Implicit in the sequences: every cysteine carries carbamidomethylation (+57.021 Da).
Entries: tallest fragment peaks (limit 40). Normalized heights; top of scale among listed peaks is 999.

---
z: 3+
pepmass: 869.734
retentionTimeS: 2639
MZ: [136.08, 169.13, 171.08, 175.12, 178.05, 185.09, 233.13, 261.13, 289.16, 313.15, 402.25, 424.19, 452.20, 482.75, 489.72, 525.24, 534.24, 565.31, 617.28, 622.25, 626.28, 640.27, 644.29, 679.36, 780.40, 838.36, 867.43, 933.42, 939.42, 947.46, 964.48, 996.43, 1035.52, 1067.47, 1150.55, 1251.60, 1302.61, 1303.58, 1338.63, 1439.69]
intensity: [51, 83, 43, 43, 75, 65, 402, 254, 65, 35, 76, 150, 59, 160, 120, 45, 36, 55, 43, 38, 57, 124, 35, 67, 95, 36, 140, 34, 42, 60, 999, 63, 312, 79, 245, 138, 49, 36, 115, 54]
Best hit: M[Oxidation]IYTDPTTGATTSTDAPSTNYLNR [99%]
PTMs: oxidation on M1
Formula: C109H171N29O43S
Theoretical neutral mass: 2606.1806 Da
Matched intensity: 84%
Neutral mass: 2606.180 Da
Annotation:
- immonium Y, 136.08
- y1, 175.12
- int. PS, 185.09
- a2, 233.13
- b2, 261.13
- y2, 289.16
- y3, 402.25
- b3, 424.19
- y8(2+), 482.75
- b4, 525.24
- y4, 565.31
- b5-18, 622.25
- b5, 640.27
- y5, 679.36
- y6, 780.40
- b7, 838.36
- y7, 867.43
- b8, 939.42
- y8-17, 947.46
- y8, 964.48
- b9, 996.43
- y9, 1035.52
- b10, 1067.47
- y10, 1150.55
- y11, 1251.60
- y12, 1338.63

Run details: The proteins were cleaved with trypsin. The fragmentation method was HCD, and the measurements were made on Q Exactive.